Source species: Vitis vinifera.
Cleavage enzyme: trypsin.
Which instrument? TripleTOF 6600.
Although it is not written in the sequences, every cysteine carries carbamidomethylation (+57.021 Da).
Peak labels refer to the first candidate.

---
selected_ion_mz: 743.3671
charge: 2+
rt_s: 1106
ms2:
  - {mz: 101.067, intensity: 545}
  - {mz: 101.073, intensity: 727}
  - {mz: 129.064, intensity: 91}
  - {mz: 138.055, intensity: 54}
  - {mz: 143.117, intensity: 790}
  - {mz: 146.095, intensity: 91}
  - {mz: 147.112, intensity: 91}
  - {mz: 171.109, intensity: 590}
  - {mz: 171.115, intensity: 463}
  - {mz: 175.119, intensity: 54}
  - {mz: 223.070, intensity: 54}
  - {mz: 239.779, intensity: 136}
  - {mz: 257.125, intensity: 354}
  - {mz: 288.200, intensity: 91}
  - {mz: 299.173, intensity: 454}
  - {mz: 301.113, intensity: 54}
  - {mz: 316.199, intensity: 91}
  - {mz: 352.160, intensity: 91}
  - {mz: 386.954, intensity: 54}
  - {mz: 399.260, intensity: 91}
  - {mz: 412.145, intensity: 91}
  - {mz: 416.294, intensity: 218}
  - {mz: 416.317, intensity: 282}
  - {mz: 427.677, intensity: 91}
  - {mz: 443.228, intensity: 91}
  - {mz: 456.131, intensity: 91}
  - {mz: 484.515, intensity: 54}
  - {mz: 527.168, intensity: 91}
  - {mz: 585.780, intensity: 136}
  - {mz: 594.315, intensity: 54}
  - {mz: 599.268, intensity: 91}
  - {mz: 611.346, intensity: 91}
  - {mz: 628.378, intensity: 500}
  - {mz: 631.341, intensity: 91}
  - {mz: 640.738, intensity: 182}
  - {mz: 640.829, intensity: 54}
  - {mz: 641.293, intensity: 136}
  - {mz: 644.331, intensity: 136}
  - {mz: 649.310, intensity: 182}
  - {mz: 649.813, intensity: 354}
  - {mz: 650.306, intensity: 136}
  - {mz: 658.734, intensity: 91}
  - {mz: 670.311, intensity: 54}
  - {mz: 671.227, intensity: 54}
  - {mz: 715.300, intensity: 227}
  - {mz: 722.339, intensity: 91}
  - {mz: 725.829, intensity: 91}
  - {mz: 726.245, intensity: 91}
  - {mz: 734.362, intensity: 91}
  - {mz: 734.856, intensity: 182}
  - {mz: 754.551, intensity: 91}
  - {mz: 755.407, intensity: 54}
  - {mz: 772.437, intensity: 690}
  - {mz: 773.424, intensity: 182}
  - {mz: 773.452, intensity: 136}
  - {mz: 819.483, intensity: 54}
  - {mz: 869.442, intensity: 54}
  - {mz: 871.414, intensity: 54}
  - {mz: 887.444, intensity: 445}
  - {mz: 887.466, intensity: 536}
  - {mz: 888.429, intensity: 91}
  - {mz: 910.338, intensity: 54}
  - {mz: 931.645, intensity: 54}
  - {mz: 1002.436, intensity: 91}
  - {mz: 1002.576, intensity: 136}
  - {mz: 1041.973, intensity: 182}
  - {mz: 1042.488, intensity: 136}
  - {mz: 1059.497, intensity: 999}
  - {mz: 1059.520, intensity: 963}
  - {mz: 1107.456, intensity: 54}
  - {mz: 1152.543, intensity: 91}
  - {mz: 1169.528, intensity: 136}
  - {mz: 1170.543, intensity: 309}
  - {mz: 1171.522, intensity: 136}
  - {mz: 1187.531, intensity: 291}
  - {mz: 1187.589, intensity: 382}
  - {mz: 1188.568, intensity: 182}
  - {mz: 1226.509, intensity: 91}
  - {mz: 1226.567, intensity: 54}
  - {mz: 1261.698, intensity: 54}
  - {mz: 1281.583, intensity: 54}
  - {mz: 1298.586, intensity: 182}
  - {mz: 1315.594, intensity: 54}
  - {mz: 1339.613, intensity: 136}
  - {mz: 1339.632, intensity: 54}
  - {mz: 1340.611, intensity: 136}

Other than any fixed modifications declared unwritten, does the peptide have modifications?
None to report.

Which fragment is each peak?
147.112 (y1 +K), 416.294 (y3 +RL), 628.378 (y5 +PD), 772.437 (y7 +GS), 887.466 (y8 +D), 1059.497 (y10 +GD), 1187.589 (y11 +Q), 1315.594 (y12 +Q), 171.115 (b2 +GL), 299.173 (b3 +Q), 599.268 (b6 +QGD), 1226.567 (b12), 1339.632 (b13 +L), 670.311 (b13²⁺), 399.260 (y3-NH3), 611.346 (y5-NH3), 755.407 (y7-NH3), 869.442 (y8-H2O), 1042.488 (y10-NH3), 1169.528 (y11-H2O), 1170.543 (y11-NH3), 585.780 (y11-NH3²⁺), 1298.586 (y12-NH3), 649.310 (y12-H2O²⁺), 649.813 (y12-NH3²⁺), 143.117 (a2), 734.362 (p-H2O²⁺), 734.856 (p-NH3²⁺), 257.125 (internal-QQ), 301.113 (internal-QGD), 101.073 (imm Q), 650.306 (y12-NH3²⁺+i), 773.452 (y7+i)

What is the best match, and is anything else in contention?
GLQQGDDGSPDRLK (confidence 99%)

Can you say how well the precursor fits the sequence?
The expected m/z is 743.3682, making the error -1.5 ppm.